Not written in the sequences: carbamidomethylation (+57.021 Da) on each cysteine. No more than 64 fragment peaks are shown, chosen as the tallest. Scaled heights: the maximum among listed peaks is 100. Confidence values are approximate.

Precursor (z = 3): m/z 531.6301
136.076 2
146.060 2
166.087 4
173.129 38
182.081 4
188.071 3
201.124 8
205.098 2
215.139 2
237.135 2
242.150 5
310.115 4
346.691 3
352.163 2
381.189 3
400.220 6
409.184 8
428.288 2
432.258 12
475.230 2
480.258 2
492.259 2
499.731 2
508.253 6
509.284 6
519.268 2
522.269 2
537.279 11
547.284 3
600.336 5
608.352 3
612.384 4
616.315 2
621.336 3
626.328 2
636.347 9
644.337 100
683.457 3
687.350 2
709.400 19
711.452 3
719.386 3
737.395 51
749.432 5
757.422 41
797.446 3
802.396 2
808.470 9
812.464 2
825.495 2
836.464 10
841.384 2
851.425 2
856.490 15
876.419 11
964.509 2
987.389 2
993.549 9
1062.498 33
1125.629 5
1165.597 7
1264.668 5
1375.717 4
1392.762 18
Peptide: SIKVGDHVIPDRSGL, probability 99%
PTMs: none
Molecular formula: C69H117N21O22
Precursor error: +0.2 ppm
Share of listed intensity explained: 69%
From protein: Enoyl-[acyl-carrier-protein] reductase, mitochondrial (W09H1.5, O45903)
Termini: one end was not made by the enzyme
Residues whose order the peaks leave open: S1-I2, G5-D6, R12-L15
Marked peaks:
ion	m/z
a2+	173.13
b2+	201.12
int(HV)	237.14
int(GDH)	310.12
int(DHV)	352.16
int(KVGD)	400.22
int(VGDH)	409.18
b4+	428.29
y4+	432.26
y5+	547.28
b6+	600.34
y6-H2O+	626.33
y6+	644.34
a7+	709.40
b7-H2O+	719.39
b7+	737.40
y7+	757.42
a8+	808.47
b8+	836.46
y8+	856.49
y9+	993.55
y11+	1165.60
y12+	1264.67
y13+	1392.76

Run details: In terms of species, the sample is from Caenorhabditis elegans. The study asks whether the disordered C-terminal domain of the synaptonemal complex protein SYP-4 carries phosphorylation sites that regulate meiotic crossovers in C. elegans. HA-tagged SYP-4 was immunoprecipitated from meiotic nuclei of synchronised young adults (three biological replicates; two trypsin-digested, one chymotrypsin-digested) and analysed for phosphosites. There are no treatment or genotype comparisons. Meiotic nuclei isolated from young adults; anti-HA immunoprecipitation of SYP-4::HA, SDS-PAGE, in-gel trypsin or chymotrypsin digestion; nanoLC C18 (HSS T3) coupled to Orbitrap Fusion Lumos, positive mode, data-dependent MS/MS; Mascot search with phospho (STY). Recorded for this sample: strain: syp-4::ha(ie29); gfp::cosa-1(meIs8); genotype: HA-tagged SYP-4, GFP-tagged COSA-1; material: meiotic nuclei from germline; time: young adult (48 hours after L1); medium: peptone-enriched nematode growth medium with E. coli OP50; treatment: bait: anti-HA antibody (SYP-4::HA); extract: anti-HA immunoprecipitation, in-gel digestion. The protein sample was treated with chymotrypsin for digestion.